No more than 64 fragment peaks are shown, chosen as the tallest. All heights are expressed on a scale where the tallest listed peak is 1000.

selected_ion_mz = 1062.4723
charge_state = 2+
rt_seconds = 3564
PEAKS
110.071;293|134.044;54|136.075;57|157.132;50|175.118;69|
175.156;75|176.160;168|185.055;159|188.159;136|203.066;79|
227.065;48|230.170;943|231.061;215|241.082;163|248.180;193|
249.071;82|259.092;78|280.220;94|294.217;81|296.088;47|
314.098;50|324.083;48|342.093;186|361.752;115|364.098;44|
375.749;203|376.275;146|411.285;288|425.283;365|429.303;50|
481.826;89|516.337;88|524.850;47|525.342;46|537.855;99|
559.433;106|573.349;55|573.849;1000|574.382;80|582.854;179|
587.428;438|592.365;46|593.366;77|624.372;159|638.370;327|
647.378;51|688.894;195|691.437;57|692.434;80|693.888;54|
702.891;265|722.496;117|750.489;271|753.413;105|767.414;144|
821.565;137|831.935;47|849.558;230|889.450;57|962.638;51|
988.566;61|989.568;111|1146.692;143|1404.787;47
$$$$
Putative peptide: [TMT6plex]-K[TMT6plex]YVIS[Phospho]DEEEEDDD (0.99)
Mods: a TMT 6/10/11-plex tag on the N-terminus, a TMT 6/10/11-plex tag on K1 and phosphorylation on S5
Chemical formula: C81[13C]8H137N16[15N]2O39P
Mass error: +3.0 ppm
Matched intensity: 49%
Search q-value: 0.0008
From protein: RNA polymerase-associated protein LEO1 (LEO1, Q8WVC0)
Location: 654-666
Peak identities:
y1	134.044
y2	249.071
y3	364.098
b1	587.428
b2	750.489
b3	849.558
b4	962.638
y2-H2O	231.061
b6-H3PO4	1146.692
b6-H3PO4^2	573.849
b7-H3PO4^2	638.370
b8-H3PO4^2	702.891
b9-H3PO4^2	767.414
b10-H3PO4^2	831.935
b11-H3PO4^2	889.450
a1	559.433
a2	722.496
a3	821.565
immonium Y	136.075
intact tag	230.170

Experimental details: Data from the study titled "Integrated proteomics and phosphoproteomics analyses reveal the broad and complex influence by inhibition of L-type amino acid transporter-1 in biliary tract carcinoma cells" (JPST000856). This sample is of Homo sapiens origin. Recorded for this sample: strain: KKU-213; material: biliary tract cancer cells; extract: IMAC phosphopeptide enrichment. The proteins were cleaved with trypsin. Measured on Q Exactive.